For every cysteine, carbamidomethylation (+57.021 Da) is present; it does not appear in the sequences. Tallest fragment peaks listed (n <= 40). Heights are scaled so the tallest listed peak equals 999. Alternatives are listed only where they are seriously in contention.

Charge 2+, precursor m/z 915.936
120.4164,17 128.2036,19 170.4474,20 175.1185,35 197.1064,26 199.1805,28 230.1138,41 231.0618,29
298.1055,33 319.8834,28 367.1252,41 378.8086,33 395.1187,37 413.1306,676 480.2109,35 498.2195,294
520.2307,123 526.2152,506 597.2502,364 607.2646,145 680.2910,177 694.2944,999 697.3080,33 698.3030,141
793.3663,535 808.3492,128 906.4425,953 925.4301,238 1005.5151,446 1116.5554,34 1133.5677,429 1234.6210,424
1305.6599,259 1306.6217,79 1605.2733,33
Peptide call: (pyro)-QADDLATQVLVSSGCAGR
Probability: 0.99
Chemical formula: C74H123N23O29S; Calculated mass: 1829.8578 Da; Matched intensity: 95%; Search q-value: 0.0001; Protein: GMP synthase (glutamine-hydrolyzing) (LOC113499351, A0A7E5W4L0); Residues: 600-617; Organism: Trichoplusia ni; Order not shown by the fragments: Q1-D3, G14-G17
Annotation:
120.4164,17(?) 128.2036,19(?) 170.4474,20(?) 175.1185,35(y1) 197.1064,26(?) 199.1805,28(?) 230.1138,41(TQ internal) 231.0618,29(DD internal)
298.1055,33(b3) 319.8834,28(?) 367.1252,41(?) 378.8086,33(?) 395.1187,37(b4-H2O) 413.1306,676(b4) 480.2109,35(?) 498.2195,294(a5)
520.2307,123(y5) 526.2152,506(b5) 597.2502,364(b6) 607.2646,145(y6) 680.2910,177(b7-H2O) 694.2944,999(y7) 697.3080,33(?) 698.3030,141(b7)
793.3663,535(y8) 808.3492,128(b8-H2O) 906.4425,953(y9) 925.4301,238(b9) 1005.5151,446(y10) 1116.5554,34(y11-NH3) 1133.5677,429(y11) 1234.6210,424(y12)
1305.6599,259(y13) 1306.6217,79(?) 1605.2733,33(?)

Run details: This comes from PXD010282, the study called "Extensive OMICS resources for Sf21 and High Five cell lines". The study covers Spodoptera frugiperda and Trichoplusia ni. Conditions of this sample: strain: High Five; material: cells; extract: tryptic peptides, high pH reversed-phase prefractionated; method: MaxQuant Andromeda peak list, HCD FTMS. Cleaved with trypsin. Fragments with a clear isotope pattern were recalculated as singly charged ions.